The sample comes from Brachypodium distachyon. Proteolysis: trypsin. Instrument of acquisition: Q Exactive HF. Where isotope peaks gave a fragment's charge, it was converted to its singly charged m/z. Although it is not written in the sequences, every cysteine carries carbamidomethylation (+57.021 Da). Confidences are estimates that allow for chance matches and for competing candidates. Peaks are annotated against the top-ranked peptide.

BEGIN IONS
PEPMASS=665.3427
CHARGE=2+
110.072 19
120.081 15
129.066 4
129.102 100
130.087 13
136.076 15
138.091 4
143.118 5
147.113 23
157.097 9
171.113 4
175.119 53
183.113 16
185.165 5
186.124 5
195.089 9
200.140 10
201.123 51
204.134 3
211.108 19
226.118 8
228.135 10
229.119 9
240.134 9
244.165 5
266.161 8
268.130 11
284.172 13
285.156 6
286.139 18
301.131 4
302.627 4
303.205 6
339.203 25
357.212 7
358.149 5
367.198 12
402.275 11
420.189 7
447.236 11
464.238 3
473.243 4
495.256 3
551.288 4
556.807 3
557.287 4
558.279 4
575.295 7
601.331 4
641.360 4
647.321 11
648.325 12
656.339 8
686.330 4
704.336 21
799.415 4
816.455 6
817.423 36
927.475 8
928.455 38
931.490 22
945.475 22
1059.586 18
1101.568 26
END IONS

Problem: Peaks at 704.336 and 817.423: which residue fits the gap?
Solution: A difference of 113.087 is observed; it matches leucine or isoleucine (L/I), residue mass 113.084.

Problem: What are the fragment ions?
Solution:
- y1, 147.113
- y2, 284.172
- y3, 447.236
- y4, 575.295
- y5, 704.336
- y6, 817.423
- y7, 945.475
- y7++, 473.243
- y9, 1101.568
- y9++, 551.288
- b2, 229.119
- b3, 286.139
- y1-H2O, 129.102
- y1-NH3, 130.087
- y2-H2O, 266.161
- y4-H2O, 557.287
- y5-H2O, 686.330
- y6-H2O, 799.415
- y7-H2O, 927.475
- y7-NH3, 928.455
- y7-H2O++, 464.238
- b2-H2O, 211.108
- b3-H2O, 268.130
- b4-H2O, 367.198
- b5-H2O, 495.256
- a2, 201.123
- parent-H2O++, 656.339
- internal VG, 157.097
- internal VQ-CO, 200.140
- internal VQ, 228.135
- internal GVQ, 285.156
- internal YH, 301.131
- immonium H, 110.072
- immonium Y, 136.076

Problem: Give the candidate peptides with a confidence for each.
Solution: EVGVQLEQYHK (0.99)

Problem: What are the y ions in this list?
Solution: y1, y2, y3, y4, y5, y6, y7 and y9.

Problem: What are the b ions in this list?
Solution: b2 and b3.

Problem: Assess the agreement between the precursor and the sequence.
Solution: The error is -1.2 ppm relative to the theoretical m/z of 665.3435.

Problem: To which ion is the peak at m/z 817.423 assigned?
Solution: The peak at m/z 817.423 belongs to y6, i.e. the last 6 residues (LEQYHK), charge 1+.